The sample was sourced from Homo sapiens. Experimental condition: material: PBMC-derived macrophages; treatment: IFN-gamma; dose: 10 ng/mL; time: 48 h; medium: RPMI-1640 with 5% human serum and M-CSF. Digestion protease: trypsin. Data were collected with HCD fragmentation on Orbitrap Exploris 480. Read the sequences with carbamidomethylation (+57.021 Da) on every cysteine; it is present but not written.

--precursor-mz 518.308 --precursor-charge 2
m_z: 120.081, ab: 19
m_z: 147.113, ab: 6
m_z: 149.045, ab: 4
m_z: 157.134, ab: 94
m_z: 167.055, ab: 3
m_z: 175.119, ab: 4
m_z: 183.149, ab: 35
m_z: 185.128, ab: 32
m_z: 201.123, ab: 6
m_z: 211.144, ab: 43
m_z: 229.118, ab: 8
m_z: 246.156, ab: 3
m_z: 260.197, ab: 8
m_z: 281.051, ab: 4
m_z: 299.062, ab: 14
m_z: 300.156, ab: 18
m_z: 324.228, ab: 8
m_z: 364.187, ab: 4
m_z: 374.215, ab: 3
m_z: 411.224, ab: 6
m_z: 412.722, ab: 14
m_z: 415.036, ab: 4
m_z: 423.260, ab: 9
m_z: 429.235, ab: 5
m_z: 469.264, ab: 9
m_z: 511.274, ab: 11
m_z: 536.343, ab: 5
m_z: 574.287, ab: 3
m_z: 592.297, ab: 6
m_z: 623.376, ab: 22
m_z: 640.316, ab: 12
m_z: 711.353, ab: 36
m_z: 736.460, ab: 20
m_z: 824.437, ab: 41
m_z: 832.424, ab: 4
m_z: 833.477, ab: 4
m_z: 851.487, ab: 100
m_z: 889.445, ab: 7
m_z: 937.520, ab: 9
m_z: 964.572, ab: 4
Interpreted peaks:
| m/z | ion |
|---|---|
| 147.113 | y1+ |
| 260.197 | y2+ |
| 423.260 | y3+ |
| 536.343 | y4+ |
| 623.376 | y5+ |
| 736.460 | y6+ |
| 851.487 | y7+ |
| 964.572 | y8+ |
| 185.128 | b2+ |
| 300.156 | b3+ |
| 833.477 | y7-H2O+ |
| 157.134 | a2+ |
| 201.123 | int. LS |
| 229.118 | int. LD |
| 364.187 | int. SLY |
| 429.235 | int. LDLS |
Suggested sequence: ALDLSLYLK, confident
Explained intensity: 53%
Organism: Homo sapiens
Residues whose order the peaks leave open: none